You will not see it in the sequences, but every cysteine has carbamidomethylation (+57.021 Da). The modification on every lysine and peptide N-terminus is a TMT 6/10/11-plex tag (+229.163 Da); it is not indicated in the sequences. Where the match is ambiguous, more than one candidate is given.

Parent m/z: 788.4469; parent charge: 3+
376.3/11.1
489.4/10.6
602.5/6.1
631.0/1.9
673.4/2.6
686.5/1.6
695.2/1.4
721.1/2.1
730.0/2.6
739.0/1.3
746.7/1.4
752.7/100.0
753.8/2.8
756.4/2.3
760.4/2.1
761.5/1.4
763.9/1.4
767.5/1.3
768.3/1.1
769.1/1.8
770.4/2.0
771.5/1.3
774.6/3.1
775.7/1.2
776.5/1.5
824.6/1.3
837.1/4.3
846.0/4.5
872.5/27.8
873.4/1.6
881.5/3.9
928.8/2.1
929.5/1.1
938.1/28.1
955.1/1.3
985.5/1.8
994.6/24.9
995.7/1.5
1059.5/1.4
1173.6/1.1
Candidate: EALM[Oxidation]QQLNSESLTALLK
P(correct): 0.99
Other candidates: none close
Modified residues: oxidation on M4 | Elemental formula: C97[13C]8H181N23[15N]2O33S | Matched intensity: 39% | Bonds covered: 5 of 16 | Source protein: Peroxisomal biogenesis factor 3 (PEX3, P56589) | Residues: 78-94 | Observed mass: 2362.319 Da | Residues the ladder does not order: E1-L12
Fragment matches:
376.3/11.1 "y_1"
489.4/10.6 "y_2"
602.5/6.1 "y_3"
631.0/1.9 "unassigned"
673.4/2.6 "y_4"
686.5/1.6 "unassigned"
695.2/1.4 "unassigned"
721.1/2.1 "unassigned"
730.0/2.6 "b_11-H2O++"
739.0/1.3 "unassigned"
746.7/1.4 "unassigned"
752.7/100.0 "unassigned"
753.8/2.8 "unassigned"
756.4/2.3 "unassigned"
760.4/2.1 "unassigned"
761.5/1.4 "unassigned"
763.9/1.4 "unassigned"
767.5/1.3 "unassigned"
768.3/1.1 "unassigned"
769.1/1.8 "unassigned"
770.4/2.0 "unassigned"
771.5/1.3 "unassigned"
774.6/3.1 "y_5"
775.7/1.2 "y_5 isotope"
776.5/1.5 "unassigned"
824.6/1.3 "unassigned"
837.1/4.3 "b_13-H2O++"
846.0/4.5 "b_13++"
872.5/27.8 "b_14-H2O++"
873.4/1.6 "unassigned"
881.5/3.9 "b_14++"
928.8/2.1 "unassigned"
929.5/1.1 "unassigned"
938.1/28.1 "b_15++"
955.1/1.3 "unassigned"
985.5/1.8 "unassigned"
994.6/24.9 "unassigned"
995.7/1.5 "unassigned"
1059.5/1.4 "unassigned"
1173.6/1.1 "unassigned"

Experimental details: The sample material stems from Homo sapiens. The sample: fraction: 17. Protease for the digest: trypsin. The instrument in this experiment was Orbitrap Fusion Lumos; ions were fragmented by CID. Fragments were measured at unit resolution, so match them within 0.5 m/z.